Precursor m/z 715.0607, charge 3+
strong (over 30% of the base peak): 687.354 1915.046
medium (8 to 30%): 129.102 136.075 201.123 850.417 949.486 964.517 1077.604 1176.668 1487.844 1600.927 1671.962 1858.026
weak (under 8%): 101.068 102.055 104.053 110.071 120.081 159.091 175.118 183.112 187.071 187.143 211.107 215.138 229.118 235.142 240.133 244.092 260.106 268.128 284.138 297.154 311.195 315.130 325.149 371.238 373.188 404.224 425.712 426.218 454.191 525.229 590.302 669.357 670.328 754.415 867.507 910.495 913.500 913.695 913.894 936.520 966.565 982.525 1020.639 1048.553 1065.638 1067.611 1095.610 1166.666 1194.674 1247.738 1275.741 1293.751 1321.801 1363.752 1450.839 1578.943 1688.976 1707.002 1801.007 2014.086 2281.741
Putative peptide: EVGGEALGRLLVVYPWTQR
Probability: 0.99
Chemical formula: C98H155N27O27
Calculated monoisotopic mass: 2142.1586 Da
Mass error: +0.8 ppm
Bond coverage: 14 of 18
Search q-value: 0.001
Observed mass: 2142.160 Da
Residues whose order the peaks leave open: E1-V2, G8-L10, T17-Q18
Assignments: 102.055 is a1, 136.075 is immonium Y, 159.091 is immonium W, 175.118 is y1, 187.071 is internal GE, 201.123 is a2, 211.107 is b2-H2O, 229.118 is b2, 244.092 is internal GGE, 268.128 is b3-H2O, 284.138 is internal PW, 315.130 is internal GGEA, 325.149 is b4-H2O, 404.224 is y3, 425.712 is y6²⁺, 426.218 is b9-H2O²⁺, 454.191 is b5-H2O, 525.229 is b6-H2O, 590.302 is y4, 670.328 is y5-NH3, 687.354 is y5, 850.417 is y6, 949.486 is y7, 964.517 is b10-H2O, 982.525 is b10, 1048.553 is y8, 1067.611 is a11, 1077.604 is b11-H2O, 1095.610 is b11, 1176.668 is b12-H2O, 1194.674 is b12, 1275.741 is b13-H2O, 1293.751 is b13, 1487.844 is y12, 1600.927 is y13, 1671.962 is y14, 1801.007 is y15, 1858.026 is y16, 1915.046 is y17

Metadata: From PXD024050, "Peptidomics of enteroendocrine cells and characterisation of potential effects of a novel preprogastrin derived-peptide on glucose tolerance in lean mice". Sample origin: Mus musculus. Peptidomics of mouse enteroendocrine cells (FACS-purified NeuroD1/YFP-positive cells), gastrointestinal tissue and primary intestinal culture supernatants to identify novel gut-derived peptides. Designs include regional comparison along the gut, basal versus forskolin/IBMX/glucose-stimulated secretion, and lean versus high fat diet-fed mice. Selected candidate peptides were then tested in vivo for effects on glucose tolerance. FACS-sorted cells or tissue homogenised in 6 M guanidine HCl, 80% acetonitrile precipitation, HLB µElution SPE, reduction and alkylation; nano-flow LC-MS/MS on Q Exactive Plus, data-dependent acquisition, PEAKS identification. The peptides went into the measurement without being digested by a protease.